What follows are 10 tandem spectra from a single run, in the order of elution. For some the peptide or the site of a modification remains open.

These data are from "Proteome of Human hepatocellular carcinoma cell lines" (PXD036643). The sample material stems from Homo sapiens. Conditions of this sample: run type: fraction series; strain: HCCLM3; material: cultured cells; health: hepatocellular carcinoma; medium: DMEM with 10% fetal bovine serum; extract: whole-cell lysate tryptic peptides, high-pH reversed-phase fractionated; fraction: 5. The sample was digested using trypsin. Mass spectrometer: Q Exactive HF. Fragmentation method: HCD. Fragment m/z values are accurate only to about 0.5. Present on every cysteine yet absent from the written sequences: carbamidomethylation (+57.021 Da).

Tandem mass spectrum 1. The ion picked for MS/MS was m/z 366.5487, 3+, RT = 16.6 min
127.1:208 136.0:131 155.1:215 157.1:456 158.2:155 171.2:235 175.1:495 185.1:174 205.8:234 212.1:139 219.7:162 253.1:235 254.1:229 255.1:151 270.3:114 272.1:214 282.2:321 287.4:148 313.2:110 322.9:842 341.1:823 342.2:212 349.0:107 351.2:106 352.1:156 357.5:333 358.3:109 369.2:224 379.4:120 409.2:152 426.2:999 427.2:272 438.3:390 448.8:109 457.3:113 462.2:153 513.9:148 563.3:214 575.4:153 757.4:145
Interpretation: ALRPPHGPPR
Confidence: fairly confident
Other contenders: GVIAPVGESLR [doubtful]
Different peptides fit this precursor.
Elemental formula: C49H80N18O11
Monoisotopic mass: 1096.6254 Da
Residues the ladder does not order: none
Ion assignments, taking the likeliest candidate:
ion	m/z
y1	175.1
y2	272.1
y3	369.2
y4	426.2
y5	563.3
y5^2	282.2
y7	757.4
y7^2	379.4
y8^2	457.3
y9^2	513.9
b2	185.1
b3	341.1
b3^2	171.2
b4	438.3
b4^2	219.7
b9^2	462.2
y3-H2O	351.2
y4-NH3	409.2
a3	313.2
a2 or y1-H2O	157.1
y4 isotope	427.2

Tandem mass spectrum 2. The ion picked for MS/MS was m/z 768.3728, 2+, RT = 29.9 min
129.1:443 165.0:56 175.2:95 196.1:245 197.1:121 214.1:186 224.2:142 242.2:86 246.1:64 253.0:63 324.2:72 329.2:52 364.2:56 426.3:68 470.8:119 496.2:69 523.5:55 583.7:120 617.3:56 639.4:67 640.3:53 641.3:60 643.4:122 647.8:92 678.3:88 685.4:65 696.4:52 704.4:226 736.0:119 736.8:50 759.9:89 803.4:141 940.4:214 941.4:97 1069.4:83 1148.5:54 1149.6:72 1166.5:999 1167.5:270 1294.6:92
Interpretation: QLKPEHCFSSFR
Confidence: confident
Elemental formula: C68H102N20O19S
Monoisotopic mass: 1534.7351 Da
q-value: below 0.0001
Taxon: Homo sapiens
Residues the ladder does not order: S9-F11
Ion assignments:
ion	m/z
y1	175.2
y4	496.2
y5	643.4
y6	803.4
y7	940.4
y7^2	470.8
y8	1069.4
y9	1166.5
y9^2	583.7
y10	1294.6
y10^2	647.8
y11^2	704.4
b2	242.2
y9-H2O	1148.5
y9-NH3	1149.6
b2-H2O	224.2
a2	214.1
y7 isotope	941.4
y9 isotope	1167.5

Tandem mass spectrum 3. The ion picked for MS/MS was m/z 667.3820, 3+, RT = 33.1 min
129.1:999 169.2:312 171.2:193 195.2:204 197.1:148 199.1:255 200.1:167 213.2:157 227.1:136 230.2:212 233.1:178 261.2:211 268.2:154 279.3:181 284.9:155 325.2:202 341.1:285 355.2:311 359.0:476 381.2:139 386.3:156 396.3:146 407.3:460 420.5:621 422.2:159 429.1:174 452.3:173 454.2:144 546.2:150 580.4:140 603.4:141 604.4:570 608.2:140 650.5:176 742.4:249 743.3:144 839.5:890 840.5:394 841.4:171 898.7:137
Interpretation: QEPVKPAVLAKPPVCPAAK
Confidence: fairly confident
Elemental formula: C91H154N24O24S
Monoisotopic mass: 1999.1289 Da
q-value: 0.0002
Taxon: Homo sapiens
Residues the ladder does not order: Q1-P3, K5-K11, P13-V14, P16-K19
Ion assignments:
ion	m/z
y4	386.3
y5	546.2
y7	742.4
y8	839.5
b3	355.2
b4	454.2
y1-H2O	129.1
a2	230.2
b12^3 or y8^2	420.5
y7 isotope	743.3
y8 isotope	840.5

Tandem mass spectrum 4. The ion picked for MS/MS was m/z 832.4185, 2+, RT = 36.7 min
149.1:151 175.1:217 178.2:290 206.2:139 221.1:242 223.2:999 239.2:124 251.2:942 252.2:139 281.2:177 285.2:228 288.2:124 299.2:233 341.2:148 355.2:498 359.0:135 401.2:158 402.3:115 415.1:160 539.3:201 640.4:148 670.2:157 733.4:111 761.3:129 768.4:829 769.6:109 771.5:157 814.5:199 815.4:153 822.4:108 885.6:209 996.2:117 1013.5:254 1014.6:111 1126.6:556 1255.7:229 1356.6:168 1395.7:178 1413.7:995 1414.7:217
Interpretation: HLGTEIQNTMHNIR
Confidence: confident
Elemental formula: C69H114N24O22S
Monoisotopic mass: 1662.8260 Da
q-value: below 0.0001
Taxon: Homo sapiens
Residues the ladder does not order: H1-L2, T9-M10
Ion assignments:
ion	m/z
y1	175.1
y2	288.2
y3	402.3
y4	539.3
y6	771.5
y7	885.6
y8	1013.5
y9	1126.6
y10	1255.7
y11	1356.6
y12	1413.7
b2	251.2
y12-H2O	1395.7
b7-H2O	761.3
a2	223.2
y8 isotope	1014.6
y12 isotope	1414.7

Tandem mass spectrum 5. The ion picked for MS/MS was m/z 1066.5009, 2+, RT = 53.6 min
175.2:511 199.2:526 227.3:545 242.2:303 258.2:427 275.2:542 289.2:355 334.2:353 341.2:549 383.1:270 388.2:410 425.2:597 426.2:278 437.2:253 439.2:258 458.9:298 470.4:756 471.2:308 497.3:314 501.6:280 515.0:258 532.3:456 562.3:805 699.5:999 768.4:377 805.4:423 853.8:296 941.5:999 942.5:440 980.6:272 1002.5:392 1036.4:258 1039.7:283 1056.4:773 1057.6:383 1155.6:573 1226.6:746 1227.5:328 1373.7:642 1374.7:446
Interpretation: MM[+15.9949]FPPPGQSYPDSALPPQR
Confidence: tentative
Other contenders: M[+15.9949]MFPPPGQSYPDSALPPQR [tentative]; LLNCQEFAVDLEHHSYR at M+1 [doubtful]
Ion assignments, taking the likeliest candidate:
ion	m/z
y1	175.2
y4	497.3
y7	768.4
y9	980.6
y15^2	805.4
y16^2	853.8
y3-NH3	383.1
p-H2O^2	1057.6

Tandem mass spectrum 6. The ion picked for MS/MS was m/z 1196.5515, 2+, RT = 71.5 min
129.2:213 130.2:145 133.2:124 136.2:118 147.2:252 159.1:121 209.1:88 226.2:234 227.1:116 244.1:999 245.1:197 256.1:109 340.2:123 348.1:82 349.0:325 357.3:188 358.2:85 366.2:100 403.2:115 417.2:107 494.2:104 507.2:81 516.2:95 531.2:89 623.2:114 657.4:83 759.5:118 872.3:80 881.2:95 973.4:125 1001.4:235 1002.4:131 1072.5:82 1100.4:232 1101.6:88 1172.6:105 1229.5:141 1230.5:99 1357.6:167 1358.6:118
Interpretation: MGCWSIEHVEQYLGTDELPK
Confidence: confident
Elemental formula: C105H158N26O34S2
Monoisotopic mass: 2391.0875 Da
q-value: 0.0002
Taxon: Homo sapiens
Residues the ladder does not order: M1-C3, W4-H8, G14-E17
Ion assignments:
ion	m/z
y1	147.2
y2	244.1
y3	357.3
y7	759.5
y8	872.3
b3	349.0
b8	1001.4
b9	1100.4
b10	1229.5
b11	1357.6
y1-H2O	129.2
y2-H2O	226.2
y3-NH3	340.2
a4	507.2
a8	973.4
a9	1072.5
Y immonium	136.2
W immonium	159.1
b8 isotope	1002.4
b9 isotope	1101.6
b10 isotope	1230.5
b11 isotope	1358.6

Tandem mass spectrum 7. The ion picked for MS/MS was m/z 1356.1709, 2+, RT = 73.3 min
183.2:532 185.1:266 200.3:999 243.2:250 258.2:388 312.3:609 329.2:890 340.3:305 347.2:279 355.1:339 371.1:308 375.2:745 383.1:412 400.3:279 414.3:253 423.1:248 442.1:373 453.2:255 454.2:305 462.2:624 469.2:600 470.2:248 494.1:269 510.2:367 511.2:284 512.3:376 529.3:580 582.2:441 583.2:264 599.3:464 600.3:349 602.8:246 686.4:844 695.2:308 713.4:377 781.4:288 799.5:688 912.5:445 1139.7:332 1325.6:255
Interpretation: AQELSALLGCEVDADQVILSHSPMK
Confidence: confident
Elemental formula: C115H191N31O40S2
Monoisotopic mass: 2710.3306 Da
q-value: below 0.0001
Taxon: Homo sapiens
Residues the ladder does not order: A1-E3, A6-L7, L8-D13, A14-D15, Q16-V17, P23-K25
Ion assignments:
ion	m/z
y3	375.2
y4	462.2
y5	599.3
y6	686.4
y7	799.5
y8	912.5
y10	1139.7
y12	1325.6
b3	329.2
b4	442.1
b5	529.3
b7	713.4
y7-H2O	781.4
b5-NH3	512.3
a4	414.3

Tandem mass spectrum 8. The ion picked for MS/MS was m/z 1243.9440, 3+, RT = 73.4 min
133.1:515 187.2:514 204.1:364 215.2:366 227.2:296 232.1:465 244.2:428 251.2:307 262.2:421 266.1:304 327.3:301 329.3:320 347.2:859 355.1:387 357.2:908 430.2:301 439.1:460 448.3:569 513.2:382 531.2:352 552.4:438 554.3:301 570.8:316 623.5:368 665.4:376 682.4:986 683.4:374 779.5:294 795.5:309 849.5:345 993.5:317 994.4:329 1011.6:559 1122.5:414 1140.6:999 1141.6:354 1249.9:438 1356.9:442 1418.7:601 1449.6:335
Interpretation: LTCADTTAALLTSHLLQSEIGDYDETLDREHLK
Confidence: fairly confident
Elemental formula: C159H257N43O58S
Monoisotopic mass: 3728.8203 Da
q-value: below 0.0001
Taxon: Homo sapiens
Residues the ladder does not order: L1-T2, C3-L10, L11-T12, S13-D22, Y23-D24, T26-D28, R29-K33
Ion assignments:
ion	m/z
y5	682.4
y8	1011.6
y9	1140.6
y9^2	570.8
y11	1418.7
y21^2	1249.9
y23^2	1356.9
b2	215.2
y6-H2O	779.5
b3-H2O	357.2
a2	187.2
a3	347.2
y5 isotope	683.4
y9 isotope	1141.6

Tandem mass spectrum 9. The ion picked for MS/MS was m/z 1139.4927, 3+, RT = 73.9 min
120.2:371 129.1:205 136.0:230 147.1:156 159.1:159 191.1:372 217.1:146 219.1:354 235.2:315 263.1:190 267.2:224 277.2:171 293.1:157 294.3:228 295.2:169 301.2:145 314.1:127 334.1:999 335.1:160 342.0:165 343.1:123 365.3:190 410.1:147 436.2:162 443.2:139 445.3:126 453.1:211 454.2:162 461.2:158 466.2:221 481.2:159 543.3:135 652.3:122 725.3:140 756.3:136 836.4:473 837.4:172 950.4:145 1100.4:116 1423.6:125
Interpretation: FADFFEDDTISEYIYHCNAQNPSGETAFK
Confidence: fairly confident
Elemental formula: C153H210N36O52S
Monoisotopic mass: 3415.4616 Da
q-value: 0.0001
Taxon: Homo sapiens
Residues the ladder does not order: F1-A2, F5-H16, C17-Q20, P22-S23, G24-E25
Ion assignments:
ion	m/z
y1	147.1
y2	294.3
y3	365.3
y4	466.2
y6	652.3
y8	836.4
y9	950.4
y13	1423.6
b2	219.1
b3	334.1
b4	481.2
y1-H2O	129.1
y2-NH3	277.2
a2	191.1
F immonium	120.2
Y immonium	136.0
y8 isotope	837.4

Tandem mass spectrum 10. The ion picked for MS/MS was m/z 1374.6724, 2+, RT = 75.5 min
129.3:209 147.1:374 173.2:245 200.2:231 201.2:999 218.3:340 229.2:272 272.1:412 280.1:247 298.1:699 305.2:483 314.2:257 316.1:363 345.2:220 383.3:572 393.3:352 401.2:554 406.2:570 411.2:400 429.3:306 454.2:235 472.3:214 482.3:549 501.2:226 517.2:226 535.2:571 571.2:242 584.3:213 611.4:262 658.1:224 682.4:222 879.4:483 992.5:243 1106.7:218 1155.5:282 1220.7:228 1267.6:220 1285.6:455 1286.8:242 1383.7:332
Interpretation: EVSLAEAQSLAEHYDILCAIETSAK
Confidence: confident
Elemental formula: C118H190N30O43S
Monoisotopic mass: 2747.3324 Da
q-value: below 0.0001
Taxon: Homo sapiens
Residues the ladder does not order: E1-V2, A5-H13, D15-I16, C18-I20
Ion assignments:
ion	m/z
y1	147.1
y2	218.3
y3	305.2
y4	406.2
y5	535.2
y8	879.4
y9	992.5
y11	1220.7
y12	1383.7
b2	229.2
b3	316.1
b4	429.3
y2-H2O	200.2
y5-H2O	517.2
b3-H2O	298.1
b4-H2O	411.2
b5-H2O	482.3
b6-H2O	611.4
b7-H2O	682.4
a2	201.2
a4	401.2
a5	472.3